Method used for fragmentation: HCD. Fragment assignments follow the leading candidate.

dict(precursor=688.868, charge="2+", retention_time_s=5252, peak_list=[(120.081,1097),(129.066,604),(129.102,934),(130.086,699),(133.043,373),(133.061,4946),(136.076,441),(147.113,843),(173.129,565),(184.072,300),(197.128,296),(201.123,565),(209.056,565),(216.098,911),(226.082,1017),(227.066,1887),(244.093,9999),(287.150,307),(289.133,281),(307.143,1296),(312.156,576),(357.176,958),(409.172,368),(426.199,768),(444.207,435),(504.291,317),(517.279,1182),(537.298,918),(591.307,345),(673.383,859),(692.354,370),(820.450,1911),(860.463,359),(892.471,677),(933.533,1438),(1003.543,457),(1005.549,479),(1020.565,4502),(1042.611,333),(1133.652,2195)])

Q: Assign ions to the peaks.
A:
147.113,y_1
307.143,y_2
517.279,y_4
673.383,y_5
820.450,y_6
933.533,y_7
1020.565,y_8
1133.652,y_9
244.093,b_2
357.176,b_3
444.207,b_4
860.463,b_7
129.102,y_1-H2O
130.086,y_1-NH3
289.133,y_2-H2O
1003.543,y_8-NH3
226.082,b_2-H2O
227.066,b_2-NH3
426.199,b_4-H2O
216.098,a_2
173.129,int LS-CO
201.123,int LS
504.291,int SLFR
120.081,immonium F
133.043,immonium C(cam)

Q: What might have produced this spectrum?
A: DQLSLFRPLC(cam)K
Reliability: 90%

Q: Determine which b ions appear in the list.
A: b2, b3, b4 and b7.

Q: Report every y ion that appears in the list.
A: y1, y2, y4, y5, y6, y7, y8 and y9.

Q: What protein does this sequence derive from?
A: 2-hydroxyacyl-CoA lyase 2 (ILVBL, A1L0T0), residues 164 to 174.